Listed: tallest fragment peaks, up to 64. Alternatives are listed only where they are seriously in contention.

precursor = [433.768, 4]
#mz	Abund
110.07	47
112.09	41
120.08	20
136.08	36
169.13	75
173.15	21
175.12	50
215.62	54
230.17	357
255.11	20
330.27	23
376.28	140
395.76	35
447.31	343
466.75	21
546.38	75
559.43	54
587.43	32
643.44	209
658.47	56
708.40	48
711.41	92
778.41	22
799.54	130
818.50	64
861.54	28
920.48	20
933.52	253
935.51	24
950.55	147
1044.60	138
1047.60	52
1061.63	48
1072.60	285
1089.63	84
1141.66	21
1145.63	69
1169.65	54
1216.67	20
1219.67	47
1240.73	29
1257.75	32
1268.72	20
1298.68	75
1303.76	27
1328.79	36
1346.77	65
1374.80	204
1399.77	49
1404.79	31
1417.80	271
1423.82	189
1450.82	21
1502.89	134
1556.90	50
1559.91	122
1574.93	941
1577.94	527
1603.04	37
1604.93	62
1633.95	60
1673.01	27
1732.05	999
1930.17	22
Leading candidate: [TMT6plex]-K[TMT6plex]AC[Carbamidomethyl]DRPVAK[TMT6plex] (99%)
Mods: a TMT 6/10/11-plex tag on the N-terminus, a TMT 6/10/11-plex tag on K1, carbamidomethylation on C3 and a TMT 6/10/11-plex tag on K9
Calculated mass: 1731.0434 Da
Explained intensity: 45%
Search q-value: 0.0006
Taxon: Homo sapiens
Residues whose order the peaks leave open: none
Ions assigned: 1732.05 [prec], 230.17 [intact tag], 447.31 [y2], 1072.60 [b5-NH3], 933.52 [b4], 643.44 [y4], 376.28 [y1], 799.54 [y5], 1089.63 [b5], 546.38 [y3], 1145.63 [y8], 818.50 [b3], 658.47 [b2], 1169.65 [b6-NH3], 559.43 [a1], 1061.63 [a5], 112.09 [imm R-NH3], 587.43 [b1], 1268.72 [b7-NH3]

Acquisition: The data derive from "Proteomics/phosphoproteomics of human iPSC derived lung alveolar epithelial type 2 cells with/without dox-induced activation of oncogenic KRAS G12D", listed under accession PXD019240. Derived from Homo sapiens. Experimental condition: strain: iPSC line with NKX2-1 GFP and SFTPC tdTomato reporters; material: iPSC-derived alveolar epithelial type 2 cells; genotype: doxycycline-inducible KRAS G12D in AAVS1; extract: whole proteome; tmt mix: doxycycline vs vehicle. Cleaved with trypsin. For these measurements the instrument was Q Exactive HF-X. The peak lists were processed by MaxQuant, which moves fragments of known charge to their 1+ m/z.